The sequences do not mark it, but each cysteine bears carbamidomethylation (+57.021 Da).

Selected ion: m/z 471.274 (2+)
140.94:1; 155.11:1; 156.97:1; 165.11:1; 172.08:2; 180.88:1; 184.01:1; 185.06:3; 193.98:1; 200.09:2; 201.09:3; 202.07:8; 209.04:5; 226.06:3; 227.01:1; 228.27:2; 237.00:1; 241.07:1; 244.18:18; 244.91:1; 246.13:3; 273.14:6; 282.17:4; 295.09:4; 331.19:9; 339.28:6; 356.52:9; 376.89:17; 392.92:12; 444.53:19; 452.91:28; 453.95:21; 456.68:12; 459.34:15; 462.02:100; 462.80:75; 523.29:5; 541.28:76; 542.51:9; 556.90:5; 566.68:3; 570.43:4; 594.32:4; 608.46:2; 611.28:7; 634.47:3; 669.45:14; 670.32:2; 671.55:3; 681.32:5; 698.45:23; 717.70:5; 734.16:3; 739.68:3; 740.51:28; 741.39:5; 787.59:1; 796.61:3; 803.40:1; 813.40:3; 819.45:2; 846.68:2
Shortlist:
- SNAKPLSPK: confident, 99%
Chemical formula: C41H72N12O13
Observed mass: 940.533 Da
Residues whose order the peaks leave open: S1-N2, P5-L6, P8-K9
Peak identities:
140.94:1 [?]; 155.11:1 [?]; 156.97:1 [?]; 165.11:1 [?]; 172.08:2 [?]; 180.88:1 [?]; 184.01:1 [?]; 185.06:3 [b2-NH3]; 193.98:1 [?]; 200.09:2 [?]; 201.09:3 [?]; 202.07:8 [b2]; 209.04:5 [?]; 226.06:3 [?]; 227.01:1 [?]; 228.27:2 [?]; 237.00:1 [?]; 241.07:1 [?]; 244.18:18 [y2]; 244.91:1 [?]; 246.13:3 [?]; 273.14:6 [b3]; 282.17:4 [?]; 295.09:4 [?]; 331.19:9 [y3]; 339.28:6 [?]; 356.52:9 [?]; 376.89:17 [?]; 392.92:12 [?]; 444.53:19 [?]; 452.91:28 [?]; 453.95:21 [?]; 456.68:12 [?]; 459.34:15 [?]; 462.02:100 [precursor-H2O 2+]; 462.80:75 [?]; 523.29:5 [y5-H2O]; 541.28:76 [y5]; 542.51:9 [?]; 556.90:5 [?]; 566.68:3 [?]; 570.43:4 [?]; 594.32:4 [b6-NH3]; 608.46:2 [?]; 611.28:7 [b6]; 634.47:3 [?]; 669.45:14 [y6]; 670.32:2 [y6 iso1]; 671.55:3 [?]; 681.32:5 [b7-NH3]; 698.45:23 [b7]; 717.70:5 [?]; 734.16:3 [?]; 739.68:3 [?]; 740.51:28 [y7]; 741.39:5 [y7 iso1]; 787.59:1 [?]; 796.61:3 [?]; 803.40:1 [?]; 813.40:3 [?]; 819.45:2 [?]; 846.68:2 [?]

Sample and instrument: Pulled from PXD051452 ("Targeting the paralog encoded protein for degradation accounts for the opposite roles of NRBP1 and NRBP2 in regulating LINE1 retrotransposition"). organism=Homo sapiens. Conditions of this sample: strain: MCF-7; material: cells; extract: immunoprecipitate, in-gel trypsin digest. Digestion of the proteins employed trypsin. Expect fragment mass errors of up to 0.5 m/z.